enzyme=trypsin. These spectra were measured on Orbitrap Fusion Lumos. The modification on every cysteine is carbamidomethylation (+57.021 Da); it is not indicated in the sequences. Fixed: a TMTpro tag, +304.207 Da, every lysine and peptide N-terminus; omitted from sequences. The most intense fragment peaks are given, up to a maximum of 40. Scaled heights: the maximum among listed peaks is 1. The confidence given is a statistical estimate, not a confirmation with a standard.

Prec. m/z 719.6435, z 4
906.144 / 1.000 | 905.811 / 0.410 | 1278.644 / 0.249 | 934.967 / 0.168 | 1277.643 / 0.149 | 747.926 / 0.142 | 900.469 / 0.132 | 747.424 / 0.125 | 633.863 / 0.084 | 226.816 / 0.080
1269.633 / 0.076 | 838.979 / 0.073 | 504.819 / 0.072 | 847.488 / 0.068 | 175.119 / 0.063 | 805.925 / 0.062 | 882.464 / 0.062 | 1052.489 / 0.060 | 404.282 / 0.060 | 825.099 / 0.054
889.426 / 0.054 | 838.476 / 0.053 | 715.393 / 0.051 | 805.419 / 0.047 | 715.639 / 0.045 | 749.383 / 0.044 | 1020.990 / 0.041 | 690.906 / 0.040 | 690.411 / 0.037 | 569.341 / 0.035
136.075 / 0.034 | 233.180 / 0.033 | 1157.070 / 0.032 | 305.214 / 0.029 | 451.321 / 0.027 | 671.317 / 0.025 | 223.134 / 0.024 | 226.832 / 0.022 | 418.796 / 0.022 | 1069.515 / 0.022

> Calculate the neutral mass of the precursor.
With 1.00728 as the proton mass, (m/z − 1.00728) × 4 = 2874.545 Da.

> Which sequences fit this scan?
VKGDEELGGISIYAFNENRR
Match probability: 0.99
Other contenders: -

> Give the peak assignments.
m/z 136.075: Y immonium
m/z 175.119: y1
m/z 223.134: y3 2+
m/z 305.214: whole tag
m/z 404.282: b1
m/z 418.796: b2 2+
m/z 504.819: b4 2+
m/z 569.341: b5 2+
m/z 633.863: b6 2+
m/z 671.317: y5-NH3
m/z 715.393: prec-NH3 4+
m/z 715.639: prec-NH3 4+ 13C
m/z 747.424: b9 2+
m/z 747.926: b9 2+ 13C
m/z 805.419: y14 2+
m/z 805.925: y14 2+ 13C
m/z 838.476: b11-H2O 2+
m/z 838.979: b11-H2O 2+ 13C
m/z 847.488: b11 2+
m/z 889.426: y7-NH3
m/z 1052.489: y8-NH3
m/z 1069.515: y8
m/z 1269.633: y10